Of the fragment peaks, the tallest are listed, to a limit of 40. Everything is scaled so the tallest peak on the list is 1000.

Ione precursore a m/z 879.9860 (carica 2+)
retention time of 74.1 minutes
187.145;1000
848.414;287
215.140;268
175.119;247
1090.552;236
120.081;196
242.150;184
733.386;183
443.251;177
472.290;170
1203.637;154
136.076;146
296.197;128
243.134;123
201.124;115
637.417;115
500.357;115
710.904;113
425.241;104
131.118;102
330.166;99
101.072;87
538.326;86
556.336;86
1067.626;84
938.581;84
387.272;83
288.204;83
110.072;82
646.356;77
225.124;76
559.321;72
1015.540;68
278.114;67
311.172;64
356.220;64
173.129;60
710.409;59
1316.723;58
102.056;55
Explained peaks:
175.119 y1 +R
288.204 y2 +L
472.290 y4 +PS
559.321 y5 +S
646.356 y6 +S
733.386 y7 +S
848.414 y8 +D
1090.552 y9 +K[+114.0429]
1203.637 y10 +L
1316.723 y11 +L
201.124 b2 +LS
443.251 b4 +LE
556.336 b5 +L
296.197 b3-H2O
425.241 b4-H2O
538.326 b5-H2O
173.129 a2
215.140 internal LE-CO
225.124 internal LE-H2O
243.134 internal LE
330.166 internal SLE
356.220 internal LEL
102.056 imm E
Rank 1: LSLELLK[+114.0429]DSSSPSLR, confident
Formula: C75H131N21O27
Monoisotopic mass: 1757.9523 Da
Explained intensity: 53%
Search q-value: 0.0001
Taxon: Homo sapiens
Measured neutral mass: 1757.957 Da
Residues whose order the peaks leave open: L1-S2, L3-E4, P12-S13

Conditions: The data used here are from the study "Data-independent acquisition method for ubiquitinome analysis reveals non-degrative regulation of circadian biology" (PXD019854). The sample was obtained from Homo sapiens. Enzyme used for proteolysis: trypsin. Instrument: Q Exactive, HCD.